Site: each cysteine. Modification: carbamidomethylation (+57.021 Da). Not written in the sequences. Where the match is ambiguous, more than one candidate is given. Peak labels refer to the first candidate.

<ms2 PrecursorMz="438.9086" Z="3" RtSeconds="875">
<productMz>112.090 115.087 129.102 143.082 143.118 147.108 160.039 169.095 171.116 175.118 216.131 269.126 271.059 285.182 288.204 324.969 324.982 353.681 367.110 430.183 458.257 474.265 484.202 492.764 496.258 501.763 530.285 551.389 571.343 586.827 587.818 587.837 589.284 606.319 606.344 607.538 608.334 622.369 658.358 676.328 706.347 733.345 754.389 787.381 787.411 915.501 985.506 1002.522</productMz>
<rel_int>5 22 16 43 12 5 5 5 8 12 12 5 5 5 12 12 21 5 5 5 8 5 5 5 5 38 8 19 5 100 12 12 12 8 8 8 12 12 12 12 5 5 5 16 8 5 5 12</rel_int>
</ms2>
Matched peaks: y1 = 175.118, y2 = 288.204, y4 = 530.285, y5 = 658.358, y6 = 787.411, y7 = 915.501, y7++ = 458.257, y8 = 1002.522, y8++ = 501.763, y10++ = 586.827, b2 = 143.082, y8-NH3 = 985.506, y8-H2O++ = 492.764, a2 = 115.087, int AV-CO = 143.118, int AV = 171.116, int SK = 216.131, imm R-NH3 = 112.090
Candidate sequences:
  AAAVSKEQNQLR - 0.99
Modifications: none | Calculated monoisotopic mass: 1313.7052 Da | Precursor error: -0.9 ppm | Bonds covered: 8 of 11 | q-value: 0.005 | Neutral mass: 1313.704 Da | Termini: one end was not made by the enzyme | Order not fixed by the main ion series: A3-V4, N9-Q10

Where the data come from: Organism: Vitis vinifera. The sample: material: leaf apoplastic fluid; extract: apoplastic proteins, methanol/ammonium acetate precipitated, in-gel trypsin digest. Proteins were cut into peptides with trypsin. Which instrument? TripleTOF 6600.